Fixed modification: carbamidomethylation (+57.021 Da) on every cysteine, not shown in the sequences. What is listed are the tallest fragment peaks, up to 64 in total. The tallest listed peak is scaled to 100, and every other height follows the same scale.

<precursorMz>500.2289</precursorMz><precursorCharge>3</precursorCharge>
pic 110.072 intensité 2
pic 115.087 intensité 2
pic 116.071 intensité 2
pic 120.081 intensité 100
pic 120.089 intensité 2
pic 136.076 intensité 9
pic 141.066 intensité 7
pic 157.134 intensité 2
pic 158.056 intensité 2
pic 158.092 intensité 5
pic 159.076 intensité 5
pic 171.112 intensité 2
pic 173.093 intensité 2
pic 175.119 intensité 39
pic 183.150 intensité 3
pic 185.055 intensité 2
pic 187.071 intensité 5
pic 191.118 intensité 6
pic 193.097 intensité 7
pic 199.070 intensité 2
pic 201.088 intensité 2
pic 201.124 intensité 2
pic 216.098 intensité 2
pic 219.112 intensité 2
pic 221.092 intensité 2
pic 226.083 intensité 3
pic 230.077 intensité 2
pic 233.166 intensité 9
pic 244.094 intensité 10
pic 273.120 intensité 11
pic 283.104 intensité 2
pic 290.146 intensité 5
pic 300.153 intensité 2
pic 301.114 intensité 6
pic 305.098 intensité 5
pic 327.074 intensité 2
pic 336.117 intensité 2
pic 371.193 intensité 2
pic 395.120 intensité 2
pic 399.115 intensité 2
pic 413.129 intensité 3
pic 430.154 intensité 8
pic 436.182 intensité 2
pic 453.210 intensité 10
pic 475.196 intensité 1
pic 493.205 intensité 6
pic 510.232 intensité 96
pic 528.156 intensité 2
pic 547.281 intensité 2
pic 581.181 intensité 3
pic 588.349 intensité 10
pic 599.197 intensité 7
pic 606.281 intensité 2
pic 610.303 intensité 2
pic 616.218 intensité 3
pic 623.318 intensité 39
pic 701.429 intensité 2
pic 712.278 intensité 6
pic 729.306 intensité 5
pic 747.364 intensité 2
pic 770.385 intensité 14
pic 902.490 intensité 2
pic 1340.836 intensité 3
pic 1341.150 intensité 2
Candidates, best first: {"ADNEGELFIGYDR": "90%"}
Modifications: none | Elemental formula: C65H95N17O24 | Theoretical neutral mass: 1497.6736 Da | Matched intensity: 82% | Bonds covered: 10 of 12 | Source protein: Catalase-peroxidase (katG, A0A8S8ZXI8) | Protein's organism: Sordaria macrospora
Peak identities:
120.08	F immonium
510.23	y4
623.32	y5
175.12	y1
770.39	y6
273.12	a3
244.09	internal-NE
453.21	y3
136.08	Y immonium
430.15	b4
193.10	internal-GY-CO
599.20	b6-NH3
712.28	b7-NH3
493.21	y4-NH3
301.11	b3
187.07	b2
158.09	y1-NH3
159.08	a2
729.31	b7
290.15	y2
226.08	internal-NE-H2O
616.22	b6
413.13	b4-NH3
230.08	internal-DN
436.18	y3-NH3
221.09	internal-GY
336.12	internal-GYD
283.10	b3-H2O
171.11	internal-IG
216.10	internal-NE-CO
300.15	internal-GEL

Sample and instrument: Source organism: Sordaria macrospora. Recorded for this sample: genotype: wild type; medium: SWG medium. Protease: trypsin. How were the spectra acquired? On Q Exactive HF, using HCD.